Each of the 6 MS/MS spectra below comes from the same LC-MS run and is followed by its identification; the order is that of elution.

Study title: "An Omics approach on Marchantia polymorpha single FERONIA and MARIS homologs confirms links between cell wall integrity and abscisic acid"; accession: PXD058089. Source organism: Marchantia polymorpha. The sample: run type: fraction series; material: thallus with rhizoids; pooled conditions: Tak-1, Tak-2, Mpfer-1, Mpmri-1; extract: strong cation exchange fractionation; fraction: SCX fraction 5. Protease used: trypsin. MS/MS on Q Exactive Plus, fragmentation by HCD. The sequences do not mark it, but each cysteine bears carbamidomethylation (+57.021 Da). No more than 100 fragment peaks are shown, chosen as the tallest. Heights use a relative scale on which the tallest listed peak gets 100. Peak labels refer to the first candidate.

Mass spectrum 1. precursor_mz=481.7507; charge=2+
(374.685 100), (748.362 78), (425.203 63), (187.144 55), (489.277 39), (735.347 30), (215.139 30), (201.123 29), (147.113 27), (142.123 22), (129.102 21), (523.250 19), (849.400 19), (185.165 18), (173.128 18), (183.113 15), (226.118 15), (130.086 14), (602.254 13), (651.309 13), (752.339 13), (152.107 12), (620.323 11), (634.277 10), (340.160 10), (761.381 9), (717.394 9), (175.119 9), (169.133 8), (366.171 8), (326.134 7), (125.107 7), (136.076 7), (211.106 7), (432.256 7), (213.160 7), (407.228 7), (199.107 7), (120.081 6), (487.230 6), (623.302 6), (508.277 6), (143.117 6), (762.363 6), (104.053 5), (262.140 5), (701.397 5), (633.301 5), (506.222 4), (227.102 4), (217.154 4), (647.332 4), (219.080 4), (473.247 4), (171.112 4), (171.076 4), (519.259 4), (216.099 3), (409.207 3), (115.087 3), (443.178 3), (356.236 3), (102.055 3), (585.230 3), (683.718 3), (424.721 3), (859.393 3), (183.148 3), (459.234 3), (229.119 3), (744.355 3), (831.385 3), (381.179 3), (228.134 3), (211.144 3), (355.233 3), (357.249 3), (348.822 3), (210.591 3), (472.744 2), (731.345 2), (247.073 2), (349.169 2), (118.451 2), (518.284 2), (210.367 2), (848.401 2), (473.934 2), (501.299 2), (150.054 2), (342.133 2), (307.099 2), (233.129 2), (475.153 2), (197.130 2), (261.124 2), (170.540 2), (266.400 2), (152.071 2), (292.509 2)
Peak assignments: 147.113: y1 +K | 262.140: y2 +D | 409.207: y3 +F | 523.250: y4 +N | 651.309: y5 +Q | 748.362: y6 +P | 374.685: y6^2+ | 215.139: b2 +LT | 129.102: y1-18 | 130.086: y1-17 | 506.222: y4-17 | 633.301: y5-18 | 634.277: y5-17 | 366.171: y6-17^2+ | 197.130: b2-18 | 187.144: a2 | 472.744: p-18^2+ | 171.112: internal-TP-28 | 199.107: internal-TP | 226.118: internal-PQ | 340.160: internal-PQN | 487.230: internal-PQNF | 602.254: internal-PQNFD | 120.081: Imm-F
Top candidate: LTPQNFDK
Reliability: 99%
Close rivals: none close
Another precursor seems to contribute: LPEDTPYK [z=2] - 211.144: b2 | 407.228: y3 | 508.277: y4 | 623.302: y5 | 849.400: y7

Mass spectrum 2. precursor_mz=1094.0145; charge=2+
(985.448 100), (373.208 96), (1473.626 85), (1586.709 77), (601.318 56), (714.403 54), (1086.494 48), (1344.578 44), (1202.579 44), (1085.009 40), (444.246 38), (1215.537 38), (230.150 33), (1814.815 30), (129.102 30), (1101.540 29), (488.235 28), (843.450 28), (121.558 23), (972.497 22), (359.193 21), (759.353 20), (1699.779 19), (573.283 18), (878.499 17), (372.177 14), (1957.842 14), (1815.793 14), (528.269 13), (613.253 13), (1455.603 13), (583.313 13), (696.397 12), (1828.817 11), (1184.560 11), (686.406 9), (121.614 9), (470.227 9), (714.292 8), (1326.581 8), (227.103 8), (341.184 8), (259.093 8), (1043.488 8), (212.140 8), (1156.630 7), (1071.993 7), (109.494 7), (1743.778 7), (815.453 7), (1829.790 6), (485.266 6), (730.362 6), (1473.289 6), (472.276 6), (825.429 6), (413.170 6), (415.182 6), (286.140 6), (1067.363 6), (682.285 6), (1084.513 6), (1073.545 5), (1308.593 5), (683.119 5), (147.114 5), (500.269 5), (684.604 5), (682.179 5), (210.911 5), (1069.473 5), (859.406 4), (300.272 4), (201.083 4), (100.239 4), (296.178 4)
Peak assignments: 147.114: y1 +K | 373.208: y3 +PE | 444.246: y4 +A | 573.283: y5 +E | 759.353: y7 +GE | 985.448: y9 +PE | 1086.494: y10 +T | 1215.537: y11 +E | 1344.578: y12 +E | 1473.626: y13 +E | 1586.709: y14 +I | 1699.779: y15 +I | 1828.817: y16 +E | 1043.488: y18^2+ +KE | 230.150: b2 +TK | 359.193: b3 +E | 488.235: b4 +E | 601.318: b5 +I | 714.403: b6 +I | 843.450: b7 +E | 972.497: b8 +E | 1101.540: b9 +E | 1202.579: b10 +T | 1743.778: b15 | 1814.815: b16 +A | 129.102: y1-18 | 1069.473: y10-17 | 1326.581: y12-18 | 1455.603: y13-18 | 212.140: b2-18 | 341.184: b3-18 | 470.227: b4-18 | 583.313: b5-18 | 696.397: b6-18 | 825.429: b7-18 | 1084.513: b9-17 | 1184.560: b10-18 | 686.406: a6 | 815.453: a7 | 1085.009: p-18^2+ | 227.103: internal-PE | 259.093: internal-EE | 372.177: internal-EEI | 413.170: internal-PEGE | 500.269: internal-KEEI
Top candidate: TKEEIIEEETPEGEEAPEK
Reliability: 99%
Close rivals: none close

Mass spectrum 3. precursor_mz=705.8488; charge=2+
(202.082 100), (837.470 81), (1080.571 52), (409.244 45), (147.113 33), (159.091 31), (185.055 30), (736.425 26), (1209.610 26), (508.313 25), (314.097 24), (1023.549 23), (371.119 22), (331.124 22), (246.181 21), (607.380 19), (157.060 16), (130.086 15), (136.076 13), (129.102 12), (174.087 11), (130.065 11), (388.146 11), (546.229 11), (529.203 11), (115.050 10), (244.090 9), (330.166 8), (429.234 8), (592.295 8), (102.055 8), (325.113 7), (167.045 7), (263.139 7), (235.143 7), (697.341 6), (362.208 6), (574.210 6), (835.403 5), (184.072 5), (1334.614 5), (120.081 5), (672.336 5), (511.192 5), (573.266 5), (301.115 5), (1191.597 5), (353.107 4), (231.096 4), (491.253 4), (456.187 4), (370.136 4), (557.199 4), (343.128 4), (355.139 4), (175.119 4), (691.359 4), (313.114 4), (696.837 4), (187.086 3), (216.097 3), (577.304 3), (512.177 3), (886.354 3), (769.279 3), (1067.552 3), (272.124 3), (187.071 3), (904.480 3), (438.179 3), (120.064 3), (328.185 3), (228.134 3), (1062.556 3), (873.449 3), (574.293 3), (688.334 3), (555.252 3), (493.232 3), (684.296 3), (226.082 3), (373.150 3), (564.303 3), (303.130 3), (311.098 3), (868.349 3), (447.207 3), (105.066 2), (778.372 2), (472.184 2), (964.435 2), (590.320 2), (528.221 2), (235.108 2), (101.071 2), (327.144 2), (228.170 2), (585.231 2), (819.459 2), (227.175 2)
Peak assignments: 147.113: y1 +K | 246.181: y2 +V | 409.244: y3 +Y | 508.313: y4 +V | 607.380: y5 +V | 736.425: y6 +E | 837.470: y7 +T | 1023.549: y8 +W | 1080.571: y9 +G | 1209.610: y10 +E | 202.082: b2 +SN | 331.124: b3 +E | 388.146: b4 +G | 129.102: y1-18 | 130.086: y1-17 | 228.170: y2-18 | 819.459: y7-18 | 1062.556: y9-18 | 1191.597: y10-18 | 184.072: b2-18 | 185.055: b2-17 | 313.114: b3-18 | 314.097: b3-17 | 370.136: b4-18 | 371.119: b4-17 | 557.199: b5-17 | 886.354: b8-17 | 174.087: a2 | 303.130: a3 | 696.837: p-18^2+ | 697.341: p-17^2+ | 187.071: internal-EG | 231.096: internal-TE | 235.143: internal-VY-28 | 263.139: internal-VY | 301.115: internal-NEG | 328.185: internal-EVV | 330.166: internal-TEV | 355.139: internal-EGW-18 | 362.208: internal-VVY | 373.150: internal-EGW | 429.234: internal-TEVV | 491.253: internal-EVVY | 102.055: Imm-E | 136.076: Imm-Y | 159.091: Imm-W
Top candidate: SNEGWTEVVYVK
Reliability: 99%
Close rivals: none close

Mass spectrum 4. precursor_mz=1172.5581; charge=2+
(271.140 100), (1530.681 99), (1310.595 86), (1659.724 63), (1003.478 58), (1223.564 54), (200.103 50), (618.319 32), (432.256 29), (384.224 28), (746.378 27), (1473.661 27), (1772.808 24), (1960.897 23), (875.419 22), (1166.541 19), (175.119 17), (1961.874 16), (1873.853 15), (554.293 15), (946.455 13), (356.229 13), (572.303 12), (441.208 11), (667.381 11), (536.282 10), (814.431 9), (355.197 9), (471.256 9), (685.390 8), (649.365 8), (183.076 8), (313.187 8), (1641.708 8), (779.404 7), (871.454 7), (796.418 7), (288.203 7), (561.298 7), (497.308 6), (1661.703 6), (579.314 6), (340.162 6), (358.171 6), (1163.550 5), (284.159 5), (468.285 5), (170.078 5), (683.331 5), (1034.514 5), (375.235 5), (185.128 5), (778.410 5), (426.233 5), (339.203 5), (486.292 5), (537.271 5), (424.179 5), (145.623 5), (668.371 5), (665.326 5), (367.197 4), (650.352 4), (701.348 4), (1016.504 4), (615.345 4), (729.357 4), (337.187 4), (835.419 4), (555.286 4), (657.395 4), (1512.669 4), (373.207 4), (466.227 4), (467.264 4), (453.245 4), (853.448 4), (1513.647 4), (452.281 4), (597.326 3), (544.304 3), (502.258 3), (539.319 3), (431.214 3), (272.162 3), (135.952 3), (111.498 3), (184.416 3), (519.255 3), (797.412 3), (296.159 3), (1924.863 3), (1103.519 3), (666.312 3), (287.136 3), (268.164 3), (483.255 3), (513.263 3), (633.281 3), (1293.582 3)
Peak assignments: 175.119: y1 +R | 288.203: y2 +L | 375.235: y3 +S | 432.256: y4 +G | 561.298: y5 +E | 618.319: y6 +G | 746.378: y7 +Q | 875.419: y8 +E | 946.455: y9 +A | 1003.478: y10 +G | 1166.541: y11 +Y | 1223.564: y12 +G | 1310.595: y13 +S | 1473.661: y14 +Y | 1530.681: y15 +G | 1659.724: y16 +E | 1772.808: y17 +L | 1873.853: y18 +T | 1960.897: y19 +S | 200.103: b2 +AQ | 271.140: b3 +A | 384.224: b4 +L | 471.256: b5 +S | 572.303: b6 +T | 685.390: b7 +L | 814.431: b8 +E | 871.454: b9 +G | 1034.514: b10 +Y | 729.357: y7-17 | 1512.669: y15-18 | 1513.647: y15-17 | 1641.708: y16-18 | 183.076: b2-17 | 367.197: b4-17 | 453.245: b5-18 | 554.293: b6-18 | 667.381: b7-18 | 796.418: b8-18 | 853.448: b9-18 | 1016.504: b10-18 | 356.229: a4 | 657.395: a7 | 1163.550: p-18^2+ | 185.128: internal-AL | 272.162: internal-ALS | 313.187: internal-QAL | 373.207: internal-ALST | 431.214: internal-STLE
Top candidate: AQALSTLEGYSGYGAEQGEGSLR
Reliability: 99%
Close rivals: none close

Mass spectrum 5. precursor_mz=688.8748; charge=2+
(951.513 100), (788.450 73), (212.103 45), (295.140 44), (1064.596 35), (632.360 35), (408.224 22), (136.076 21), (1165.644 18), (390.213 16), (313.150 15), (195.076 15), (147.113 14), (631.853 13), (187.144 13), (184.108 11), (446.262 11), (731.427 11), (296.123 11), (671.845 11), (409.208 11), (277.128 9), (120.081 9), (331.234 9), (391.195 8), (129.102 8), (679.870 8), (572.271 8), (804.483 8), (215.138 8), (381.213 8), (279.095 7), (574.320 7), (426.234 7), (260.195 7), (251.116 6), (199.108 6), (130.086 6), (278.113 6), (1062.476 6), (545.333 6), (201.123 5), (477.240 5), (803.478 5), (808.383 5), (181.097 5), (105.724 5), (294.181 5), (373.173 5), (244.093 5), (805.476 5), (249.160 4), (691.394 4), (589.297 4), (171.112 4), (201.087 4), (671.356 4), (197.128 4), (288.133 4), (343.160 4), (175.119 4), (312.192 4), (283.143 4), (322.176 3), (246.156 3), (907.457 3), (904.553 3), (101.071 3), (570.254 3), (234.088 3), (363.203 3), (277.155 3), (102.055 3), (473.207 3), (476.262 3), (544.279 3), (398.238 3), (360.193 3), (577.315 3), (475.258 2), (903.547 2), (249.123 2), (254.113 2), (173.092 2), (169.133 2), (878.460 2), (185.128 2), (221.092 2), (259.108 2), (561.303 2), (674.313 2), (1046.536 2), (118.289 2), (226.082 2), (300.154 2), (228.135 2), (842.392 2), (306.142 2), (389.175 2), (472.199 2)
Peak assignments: 147.113: y1 +K | 260.195: y2 +L | 331.234: y3 +A | 446.262: y4 +D | 545.333: y5 +V | 632.360: y6 +S | 731.427: y7 +V | 788.450: y8 +G | 951.513: y9 +Y | 476.262: y9^2+ | 1064.596: y10 +L | 1165.644: y11 +T | 631.853: y12^2+ +P | 212.103: b2 +NP | 313.150: b3 +T | 426.234: b4 +L | 589.297: b5 +Y | 129.102: y1-18 | 130.086: y1-17 | 574.320: y11-18^2+ | 195.076: b2-17 | 295.140: b3-18 | 296.123: b3-17 | 408.224: b4-18 | 409.208: b4-17 | 572.271: b5-17 | 184.108: a2 | 398.238: a4 | 561.303: a5 | 679.870: p-18^2+ | 171.112: internal-PT-28 | 181.097: internal-PT-18 | 185.128: internal-AL | 187.144: internal-TL-28 | 197.128: internal-TL-18 | 199.108: internal-PT | 215.138: internal-TL | 221.092: internal-YG | 249.160: internal-LY-28 | 277.155: internal-LY | 294.181: internal-PTL-18 | 300.154: internal-DAL | 312.192: internal-PTL | 373.173: internal-SVDA | 136.076: Imm-Y
Top candidate: NPTLYGVSVDALK
Reliability: 99%
Close rivals: none close

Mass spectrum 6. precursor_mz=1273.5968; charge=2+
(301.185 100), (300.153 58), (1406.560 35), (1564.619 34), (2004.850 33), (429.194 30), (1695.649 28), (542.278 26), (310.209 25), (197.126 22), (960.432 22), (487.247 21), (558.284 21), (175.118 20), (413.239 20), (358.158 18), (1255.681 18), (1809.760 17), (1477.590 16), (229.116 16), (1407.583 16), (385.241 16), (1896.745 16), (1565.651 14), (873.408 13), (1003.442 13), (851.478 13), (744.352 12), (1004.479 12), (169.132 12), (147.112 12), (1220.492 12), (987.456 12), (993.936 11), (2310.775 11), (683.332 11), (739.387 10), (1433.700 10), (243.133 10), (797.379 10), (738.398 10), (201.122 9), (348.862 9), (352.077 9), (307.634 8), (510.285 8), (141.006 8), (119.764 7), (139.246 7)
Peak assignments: 147.112: y1 +K | 301.185: y3 +PG | 487.247: y5 +GE | 558.284: y6 +A | 873.408: y8 +EW | 960.432: y9 +S | 300.153: b3 +ALD | 413.239: b4 +L | 542.278: b5 +E | 738.398: b7 +PV | 851.478: b8 +I | 993.936: y19-18^2+ | 385.241: a4 | 310.209: internal-PVI | 358.158: internal-DLE
Top candidate: ALDLEPVIMSAGEMESEWAGEPGK
Reliability: 90%
Close rivals: none close